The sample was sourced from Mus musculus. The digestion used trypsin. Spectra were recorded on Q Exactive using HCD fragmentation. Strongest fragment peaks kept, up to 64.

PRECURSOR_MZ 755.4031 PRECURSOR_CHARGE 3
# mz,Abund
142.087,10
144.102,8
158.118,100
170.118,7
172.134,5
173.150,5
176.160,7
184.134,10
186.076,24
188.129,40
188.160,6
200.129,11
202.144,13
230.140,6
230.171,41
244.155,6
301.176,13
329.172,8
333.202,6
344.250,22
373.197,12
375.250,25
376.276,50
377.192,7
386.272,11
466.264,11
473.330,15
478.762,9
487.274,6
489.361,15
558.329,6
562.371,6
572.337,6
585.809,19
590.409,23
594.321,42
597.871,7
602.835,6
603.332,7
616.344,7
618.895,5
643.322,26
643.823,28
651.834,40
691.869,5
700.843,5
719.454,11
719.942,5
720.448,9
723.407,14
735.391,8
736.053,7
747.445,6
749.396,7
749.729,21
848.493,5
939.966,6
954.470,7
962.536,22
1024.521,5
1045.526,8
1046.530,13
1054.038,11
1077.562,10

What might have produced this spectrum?
(+229.16)-RGETSGRVDDNEETIK(+229.16) (99%)

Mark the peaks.
376.276 (y(1)); 489.361 (y(2)); 590.409 (y(3)); 719.454 (y(4)); 848.493 (y(5)); 962.536 (y(6)); 1077.562 (y(7)); 939.966 (y(15)^2); 386.272 (b(1)); 572.337 (b(3)); 487.274 (b(7)^2); 594.321 (b(9)^2); 651.834 (b(10)^2); 478.762 (b(7)-NH3^2); 585.809 (b(9)-NH3^2); 643.322 (b(10)-NH3^2); 749.396 (prec-H2O^3); 749.729 (prec-NH3^3); 230.171 (intact tag); 643.823 (b(10)-NH3^2 13C)

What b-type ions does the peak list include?
b1, b3, b7, b9 and b10.

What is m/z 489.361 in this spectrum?
Peak m/z 489.361 -> y(2): the last 2 residues (IK), charge 1+.